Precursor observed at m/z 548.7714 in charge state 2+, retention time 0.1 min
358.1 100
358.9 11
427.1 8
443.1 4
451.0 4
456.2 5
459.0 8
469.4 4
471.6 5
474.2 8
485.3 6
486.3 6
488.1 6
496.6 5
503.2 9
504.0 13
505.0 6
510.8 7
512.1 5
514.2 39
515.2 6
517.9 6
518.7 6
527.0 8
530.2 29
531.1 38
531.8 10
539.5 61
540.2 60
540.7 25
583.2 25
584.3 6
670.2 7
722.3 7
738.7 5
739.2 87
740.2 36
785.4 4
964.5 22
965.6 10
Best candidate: VVNNSPQPQN
Match confidence: almost certain
Next best: none
Formula: C45H73N15O17; Precursor mass error: -2.4 ppm; Intensity explained: 59%; Bond coverage: 4 of 9; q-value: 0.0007; Termini: one end was not made by the enzyme
Annotated peaks: {"y3": 358.1, "y3 iso1": 358.9, "b4": 427.1, "b5": 514.2, "b5 iso1": 515.2, "precursor-H2O(2+)": 539.5, "y5": 583.2, "y5 iso1": 584.3, "y6": 670.2, "b7-NH3": 722.3, "b7": 739.2, "b7 iso1": 740.2, "b9": 964.5, "b9 iso1": 965.6}

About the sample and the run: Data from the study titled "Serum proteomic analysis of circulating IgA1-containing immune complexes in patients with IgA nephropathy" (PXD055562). The sample originates from Homo sapiens. The study asks which serum proteins travel with IgA1 in circulating immune complexes in IgA nephropathy. Serum IgA1 from patients and healthy controls was purified and separated by size exclusion chromatography into three molecular forms: immune complexes, polymeric IgA1 and monomeric IgA1. Each form was proteolytically digested and its proteome profiled by LC-MS. The digestion used trypsin. Spectra from LTQ Orbitrap Velos. Fragment m/z values are accurate only to about 0.5.